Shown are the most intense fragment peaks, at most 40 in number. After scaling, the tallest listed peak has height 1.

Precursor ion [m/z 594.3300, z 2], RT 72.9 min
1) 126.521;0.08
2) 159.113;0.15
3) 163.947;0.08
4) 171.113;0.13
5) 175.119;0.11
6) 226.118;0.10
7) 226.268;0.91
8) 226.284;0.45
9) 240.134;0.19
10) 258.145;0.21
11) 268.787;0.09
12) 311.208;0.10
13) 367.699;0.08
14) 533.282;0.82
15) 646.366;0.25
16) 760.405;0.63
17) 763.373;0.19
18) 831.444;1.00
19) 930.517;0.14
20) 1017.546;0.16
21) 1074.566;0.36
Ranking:
1) LGSVANLPNFR (prob. 0.99)
Elemental formula: C53H86N16O15
Precursor mass error: -0.3 ppm
Matched intensity: 64%
Bond coverage: 8 of 10
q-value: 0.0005
Source protein: NAD(P)-binding domain-containing protein (CHLRE_02g083800v5, A0A2K3E0N9)
Protein positions: 61-71
Peptide ends: one end was not made by the enzyme
Order taken from the database: P8-F10
What each peak is:
831.44	y7
533.28	y4
760.41	y6
1074.57	y10
646.37	y5
258.15	b3
240.13	b3-H2O
1017.55	y9
930.52	y8
171.11	b2
175.12	y1

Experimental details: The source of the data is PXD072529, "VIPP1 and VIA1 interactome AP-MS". Species in the dataset: Synechocystis sp. PCC 6803 and Chlamydomonas reinhardtii. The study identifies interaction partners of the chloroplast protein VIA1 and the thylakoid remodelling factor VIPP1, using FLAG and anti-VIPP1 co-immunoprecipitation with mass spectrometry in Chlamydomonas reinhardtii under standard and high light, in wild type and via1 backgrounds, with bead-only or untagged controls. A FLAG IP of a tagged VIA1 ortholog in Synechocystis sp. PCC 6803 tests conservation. Sample conditions: extract: co-immunoprecipitation eluate, in-gel trypsin digest. The enzyme used for digestion was trypsin. Ion dissociation was performed by HCD.